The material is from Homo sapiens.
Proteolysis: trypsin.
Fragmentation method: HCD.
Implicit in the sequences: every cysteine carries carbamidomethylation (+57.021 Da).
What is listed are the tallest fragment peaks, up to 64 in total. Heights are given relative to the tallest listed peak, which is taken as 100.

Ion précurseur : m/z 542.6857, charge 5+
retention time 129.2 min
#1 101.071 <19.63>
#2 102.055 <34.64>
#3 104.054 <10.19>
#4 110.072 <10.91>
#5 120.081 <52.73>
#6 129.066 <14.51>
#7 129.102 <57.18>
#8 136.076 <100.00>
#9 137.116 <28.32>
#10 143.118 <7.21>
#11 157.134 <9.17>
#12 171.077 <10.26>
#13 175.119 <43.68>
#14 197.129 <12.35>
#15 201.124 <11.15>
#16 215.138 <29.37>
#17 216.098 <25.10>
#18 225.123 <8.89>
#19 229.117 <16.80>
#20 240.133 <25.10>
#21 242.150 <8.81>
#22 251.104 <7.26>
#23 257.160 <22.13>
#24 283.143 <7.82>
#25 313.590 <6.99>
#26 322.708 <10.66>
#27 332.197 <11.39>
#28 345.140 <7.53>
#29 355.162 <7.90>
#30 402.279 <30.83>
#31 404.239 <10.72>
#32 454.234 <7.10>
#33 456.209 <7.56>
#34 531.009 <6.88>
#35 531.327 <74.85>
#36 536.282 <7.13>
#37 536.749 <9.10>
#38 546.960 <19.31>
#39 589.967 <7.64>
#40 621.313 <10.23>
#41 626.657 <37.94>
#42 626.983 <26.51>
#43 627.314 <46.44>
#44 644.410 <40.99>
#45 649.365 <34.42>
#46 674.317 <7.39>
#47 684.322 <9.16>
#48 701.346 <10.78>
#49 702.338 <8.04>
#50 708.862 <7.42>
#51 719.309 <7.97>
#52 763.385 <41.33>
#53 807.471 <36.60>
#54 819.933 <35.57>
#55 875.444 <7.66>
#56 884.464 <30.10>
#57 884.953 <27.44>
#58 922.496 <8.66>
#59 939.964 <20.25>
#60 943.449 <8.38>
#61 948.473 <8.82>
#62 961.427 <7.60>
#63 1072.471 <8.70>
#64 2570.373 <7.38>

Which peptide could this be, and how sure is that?
TNEKVELQELNDRFAN[Deamidated]YIEKVR
Reliability: confident

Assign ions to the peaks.
- y1, 175.119
- y3, 402.279
- y4, 531.327
- y5, 644.410
- y5^2, 322.708
- y6, 807.471
- y6^2, 404.239
- y7, 922.496
- y12^2, 763.385
- y13^2, 819.933
- y13^3, 546.960
- y14^2, 884.464
- y14^3, 589.967
- y15^2, 948.473
- b2, 216.098
- b3, 345.140
- b6, 701.346
- y2-NH3, 257.160
- y14-H2O^2, 875.444
- y15-NH3^2, 939.964
- b4-NH3, 456.209
- b6-NH3, 684.322
- b16-NH3^2, 943.449
- int VE-CO, 201.124
- int VE, 229.117
- int LQ, 242.150
- immonium Q, 101.071
- immonium E, 102.055
- immonium F, 120.081
- immonium Y, 136.076